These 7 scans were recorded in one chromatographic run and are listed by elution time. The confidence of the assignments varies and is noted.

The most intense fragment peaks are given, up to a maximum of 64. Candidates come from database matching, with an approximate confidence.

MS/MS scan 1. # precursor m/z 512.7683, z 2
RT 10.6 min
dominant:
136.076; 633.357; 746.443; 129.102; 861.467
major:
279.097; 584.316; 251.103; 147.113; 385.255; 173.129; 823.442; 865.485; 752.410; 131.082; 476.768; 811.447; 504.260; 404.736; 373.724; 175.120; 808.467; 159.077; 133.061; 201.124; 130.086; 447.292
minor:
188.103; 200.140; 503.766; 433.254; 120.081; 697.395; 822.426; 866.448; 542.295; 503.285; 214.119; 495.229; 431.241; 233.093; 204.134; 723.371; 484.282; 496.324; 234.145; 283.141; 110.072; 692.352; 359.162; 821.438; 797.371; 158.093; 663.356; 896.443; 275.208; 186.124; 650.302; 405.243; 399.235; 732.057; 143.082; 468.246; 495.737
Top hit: YDIGETAKK (90%)
Formula: C45H73N11O16
Explained intensity: 48%
Cleavages seen: 6 of 8
Species: Cellulophaga lytica
Order not shown by the fragments: G4-E5, T6-A7
Labelled peaks: y1-H2O = 129.102, y1-NH3 = 130.086, Imm-Y = 136.076, y1 = 147.113, AK internal = 200.140, a2 = 251.103, y2 = 275.208, b2 = 279.097, y7²⁺ = 373.724, y8²⁺ = 431.241, y4 = 447.292, precursor-H2O²⁺ = 503.766, precursor-NH3²⁺ = 504.260, y6 = 633.357, y7 = 746.443, y8 = 861.467

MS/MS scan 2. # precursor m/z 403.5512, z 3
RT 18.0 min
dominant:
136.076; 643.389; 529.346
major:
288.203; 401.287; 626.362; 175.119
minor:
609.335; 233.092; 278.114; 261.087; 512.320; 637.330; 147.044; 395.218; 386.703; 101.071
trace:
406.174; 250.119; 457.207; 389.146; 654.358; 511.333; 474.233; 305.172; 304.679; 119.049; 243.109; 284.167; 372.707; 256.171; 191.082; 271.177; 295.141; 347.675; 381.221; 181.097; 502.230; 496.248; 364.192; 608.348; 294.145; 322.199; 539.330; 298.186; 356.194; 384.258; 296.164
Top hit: no peptide assigned

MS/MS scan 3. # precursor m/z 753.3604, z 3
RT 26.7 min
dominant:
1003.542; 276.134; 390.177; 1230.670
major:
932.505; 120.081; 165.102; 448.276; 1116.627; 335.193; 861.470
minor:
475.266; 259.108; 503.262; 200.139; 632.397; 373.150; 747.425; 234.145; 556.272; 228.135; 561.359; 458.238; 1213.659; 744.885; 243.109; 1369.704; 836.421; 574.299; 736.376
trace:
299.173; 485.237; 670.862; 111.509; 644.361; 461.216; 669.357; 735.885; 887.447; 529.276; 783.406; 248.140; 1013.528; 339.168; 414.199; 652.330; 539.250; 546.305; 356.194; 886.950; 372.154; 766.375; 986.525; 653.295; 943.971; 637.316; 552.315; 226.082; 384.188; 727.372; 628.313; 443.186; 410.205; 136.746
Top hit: ENQNTGDLILDNNDLERER (60%)
Labelled peaks: b2-H2O = 226.082, b3 = 372.154, y10-H2O²⁺ = 628.313, y10²⁺ = 637.316, y14²⁺ = 836.421, y15²⁺ = 886.950, y15²⁺ iso1 = 887.447, y16²⁺ = 943.971
Probably co-isolated: FQNIAANDAIITSK (2+, m/z 753.40): y2 = 234.145, b2 = 276.134, y3 = 335.193, b3 = 390.177, b4 = 503.262, b5 = 574.299, y7 = 747.425, y8 = 861.470, y11 = 1116.627

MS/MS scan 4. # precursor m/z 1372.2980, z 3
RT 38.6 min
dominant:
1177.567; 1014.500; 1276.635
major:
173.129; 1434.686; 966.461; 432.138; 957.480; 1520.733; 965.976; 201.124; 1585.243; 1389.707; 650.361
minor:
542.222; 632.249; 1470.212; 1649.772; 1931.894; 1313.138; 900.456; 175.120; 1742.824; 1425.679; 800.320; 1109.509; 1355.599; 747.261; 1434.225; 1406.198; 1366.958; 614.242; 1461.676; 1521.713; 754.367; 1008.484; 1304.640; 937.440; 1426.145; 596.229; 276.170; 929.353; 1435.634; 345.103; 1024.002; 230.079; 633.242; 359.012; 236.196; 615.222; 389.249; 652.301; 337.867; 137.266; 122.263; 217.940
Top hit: SISDNDWEETAGGESAHIAVDPTNNDIVYGGSYGGFLTR (90%)
Formula: C177H260N48O66
Explained intensity: 59%
Cleavages seen: 13 of 38
Species: Cellulophaga lytica
Order not shown by the fragments: S1-I2, S3-D6, W7-D21, P22-D26, S32-Y33, G34-F36
Labelled peaks: a2 = 173.129, y1 = 175.120, b2 = 201.124, DN internal = 230.079, y2 = 276.170, DND internal = 345.103, y3 = 389.249, SDND internal = 432.138, PTNND internal = 542.222, b6-H2O = 614.242, b6-NH3 = 615.222, b6 = 632.249, y6 = 650.361, b7-H2O = 800.320, y8 = 900.456, b8-H2O = 929.353, y9 = 957.480, y18²⁺ = 965.976, y10 = 1014.500, y11 = 1177.567, y12 = 1276.635, y13 = 1389.707, y28-NH3²⁺ = 1425.679

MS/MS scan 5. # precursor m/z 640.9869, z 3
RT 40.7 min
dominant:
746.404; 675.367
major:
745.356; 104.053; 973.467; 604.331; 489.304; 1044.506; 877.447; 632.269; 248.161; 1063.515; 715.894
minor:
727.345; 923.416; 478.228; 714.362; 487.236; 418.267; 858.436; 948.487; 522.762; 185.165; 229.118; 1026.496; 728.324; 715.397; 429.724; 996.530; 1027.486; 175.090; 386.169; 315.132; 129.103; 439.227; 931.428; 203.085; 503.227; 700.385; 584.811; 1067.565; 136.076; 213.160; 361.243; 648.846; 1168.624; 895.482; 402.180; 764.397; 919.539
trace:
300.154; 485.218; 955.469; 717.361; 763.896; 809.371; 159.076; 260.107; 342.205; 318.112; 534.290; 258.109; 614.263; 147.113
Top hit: unknown

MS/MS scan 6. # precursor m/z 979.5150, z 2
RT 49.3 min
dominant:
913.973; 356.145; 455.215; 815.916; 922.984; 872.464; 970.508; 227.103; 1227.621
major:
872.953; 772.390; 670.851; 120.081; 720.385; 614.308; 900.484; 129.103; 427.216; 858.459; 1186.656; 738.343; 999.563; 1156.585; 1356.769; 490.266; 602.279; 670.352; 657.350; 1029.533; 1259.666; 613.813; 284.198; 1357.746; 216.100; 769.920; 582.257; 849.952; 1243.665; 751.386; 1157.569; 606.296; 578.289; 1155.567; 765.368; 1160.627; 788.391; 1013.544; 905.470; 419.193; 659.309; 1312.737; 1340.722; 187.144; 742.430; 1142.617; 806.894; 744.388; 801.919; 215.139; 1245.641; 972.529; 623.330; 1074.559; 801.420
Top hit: no confident match

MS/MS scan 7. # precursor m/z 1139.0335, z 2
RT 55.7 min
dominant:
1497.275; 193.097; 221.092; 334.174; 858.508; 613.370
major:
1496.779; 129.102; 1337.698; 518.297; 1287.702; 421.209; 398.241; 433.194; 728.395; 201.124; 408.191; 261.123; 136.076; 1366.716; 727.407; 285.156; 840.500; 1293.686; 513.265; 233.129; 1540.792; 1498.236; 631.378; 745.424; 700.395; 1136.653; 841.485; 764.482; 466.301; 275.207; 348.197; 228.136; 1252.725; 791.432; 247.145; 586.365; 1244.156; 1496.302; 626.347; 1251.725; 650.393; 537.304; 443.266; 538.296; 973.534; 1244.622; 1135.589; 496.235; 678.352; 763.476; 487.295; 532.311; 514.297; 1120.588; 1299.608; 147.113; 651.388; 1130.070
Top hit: unidentified

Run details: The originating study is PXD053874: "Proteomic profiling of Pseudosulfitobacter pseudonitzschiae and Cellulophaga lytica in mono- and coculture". The study covers Cellulophaga lytica and Pseudosulfitobacter pseudonitzschiae. Sample conditions: material: cells from agar colonies; medium: RMAR agar (1.2% agar). The peptides result from digestion with trypsin. The peptide ions were fragmented by HCD; the mass spectrometer was Orbitrap Exploris 480.